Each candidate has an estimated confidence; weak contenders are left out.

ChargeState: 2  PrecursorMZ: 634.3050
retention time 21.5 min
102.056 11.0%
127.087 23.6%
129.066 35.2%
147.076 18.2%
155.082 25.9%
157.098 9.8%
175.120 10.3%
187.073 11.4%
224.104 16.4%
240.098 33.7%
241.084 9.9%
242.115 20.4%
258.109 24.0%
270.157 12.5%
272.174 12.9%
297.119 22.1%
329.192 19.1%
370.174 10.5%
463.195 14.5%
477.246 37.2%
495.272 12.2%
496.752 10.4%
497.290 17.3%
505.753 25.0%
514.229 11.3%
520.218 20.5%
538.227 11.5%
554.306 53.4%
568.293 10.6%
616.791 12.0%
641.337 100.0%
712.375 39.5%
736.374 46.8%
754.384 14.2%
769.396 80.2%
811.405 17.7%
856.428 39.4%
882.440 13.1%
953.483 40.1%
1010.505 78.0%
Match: GEAGAAGP(ox)SGPAGPR
Assignment confidence: very likely
Mods: oxidation on P8 | Chemical formula: C51H82N18O20 | Error: +0.1 ppm | Backbone bonds with an ion: 12 of 14 | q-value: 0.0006 | Protein match: Collagen alpha-2(I) chain (Col1a2, Q01149) | Location: 700-714 | Taxon: Mus musculus
Assigned peaks:
102.06 Imm-E
127.09 int GP-CO
129.07 int AG
155.08 int GP
175.12 y1
187.07 b2
240.10 b3-H2O
242.12 int AGP(ox)
258.11 b3
272.17 y2
297.12 b4-H2O
329.19 y3
477.25 y11^2+
496.75 y12-H2O^2+
497.29 y5
505.75 y12^2+
514.23 b7
554.31 y6
641.34 y7
736.37 y8-H2O
754.38 y8
811.41 y9
882.44 y10
953.48 y11
1010.51 y12

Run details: Organism: Mus musculus. NHS-EZ-LINK biotin-labeled matrix pulled down with streptavidin; FASP digestion with Lys-C and trypsin; nano-LC C18 (HSS T3, 105 min gradient) on Q Exactive HF, data-dependent top 10, label-free quantification. Sample details: strain: C57BL/6J; genotype: wild type; material: peritoneum; site: original labeled patch; treatment: surface matrix labeling with NHS-biotin and distant injury; time: 24 hours post injury; extract: streptavidin pulldown of biotin-labeled matrix. Protease: trypsin. Mass spectrometer Q Exactive HF, fragmentation HCD.